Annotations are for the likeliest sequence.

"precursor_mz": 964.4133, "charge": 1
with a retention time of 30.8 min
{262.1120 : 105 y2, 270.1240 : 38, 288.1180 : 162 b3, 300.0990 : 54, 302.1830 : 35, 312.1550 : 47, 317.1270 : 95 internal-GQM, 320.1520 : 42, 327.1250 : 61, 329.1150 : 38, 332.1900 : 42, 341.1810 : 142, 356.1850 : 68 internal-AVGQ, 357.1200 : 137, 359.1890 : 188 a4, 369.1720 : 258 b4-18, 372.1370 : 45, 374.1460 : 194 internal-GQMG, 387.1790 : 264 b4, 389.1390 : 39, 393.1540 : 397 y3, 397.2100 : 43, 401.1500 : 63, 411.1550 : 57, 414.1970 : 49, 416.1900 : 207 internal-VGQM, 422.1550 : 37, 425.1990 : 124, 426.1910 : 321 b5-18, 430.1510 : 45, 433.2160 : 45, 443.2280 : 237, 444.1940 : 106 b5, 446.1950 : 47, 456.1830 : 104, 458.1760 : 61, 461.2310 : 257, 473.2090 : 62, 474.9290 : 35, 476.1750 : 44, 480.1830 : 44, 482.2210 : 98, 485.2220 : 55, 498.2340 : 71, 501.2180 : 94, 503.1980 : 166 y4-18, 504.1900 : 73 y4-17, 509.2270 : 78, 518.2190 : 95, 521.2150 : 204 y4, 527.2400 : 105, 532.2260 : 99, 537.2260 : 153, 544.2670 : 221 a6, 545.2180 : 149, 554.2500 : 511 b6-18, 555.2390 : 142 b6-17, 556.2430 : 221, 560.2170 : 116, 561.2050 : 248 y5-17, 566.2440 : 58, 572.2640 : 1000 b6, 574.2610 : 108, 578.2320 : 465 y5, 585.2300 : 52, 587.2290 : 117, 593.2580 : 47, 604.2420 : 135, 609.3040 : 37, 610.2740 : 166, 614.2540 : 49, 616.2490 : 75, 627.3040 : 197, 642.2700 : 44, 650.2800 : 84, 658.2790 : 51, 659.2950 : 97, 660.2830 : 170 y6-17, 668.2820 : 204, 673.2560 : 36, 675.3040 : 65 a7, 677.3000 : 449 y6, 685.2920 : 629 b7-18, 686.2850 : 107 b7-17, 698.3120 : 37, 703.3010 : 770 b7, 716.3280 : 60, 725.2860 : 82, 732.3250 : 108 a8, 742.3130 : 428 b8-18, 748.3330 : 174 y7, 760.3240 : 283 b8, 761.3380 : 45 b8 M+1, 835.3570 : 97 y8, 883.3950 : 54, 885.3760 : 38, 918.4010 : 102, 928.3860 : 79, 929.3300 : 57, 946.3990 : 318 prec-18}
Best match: ESAVGQMGW (confident)
Modified residues: none; Calculated monoisotopic mass: 963.4120 Da; Intensity explained: 62%; Bonds covered: 8 of 8; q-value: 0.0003; Protein: 182 kDa tankyrase-1-binding protein (TNKS1BP1, Q9C0C2); Protein positions: 1186-1194; Neutral mass: 963.406 Da; Stretches of unproven order: none

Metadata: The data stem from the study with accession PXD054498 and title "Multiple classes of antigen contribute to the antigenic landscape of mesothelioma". Sampled organism(s): Homo sapiens. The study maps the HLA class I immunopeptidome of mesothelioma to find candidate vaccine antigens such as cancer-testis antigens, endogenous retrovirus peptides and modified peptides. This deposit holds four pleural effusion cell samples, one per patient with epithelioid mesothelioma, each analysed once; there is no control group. Conditions of this sample: material: pleural effusion cells; clinical group: epithelioid malignant pleural mesothelioma; extract: HLA class I peptides (W6/32 immunoprecipitation). The peptides were measured without protease digestion. For these measurements the instrument was Bruker Daltonics timsTOF series.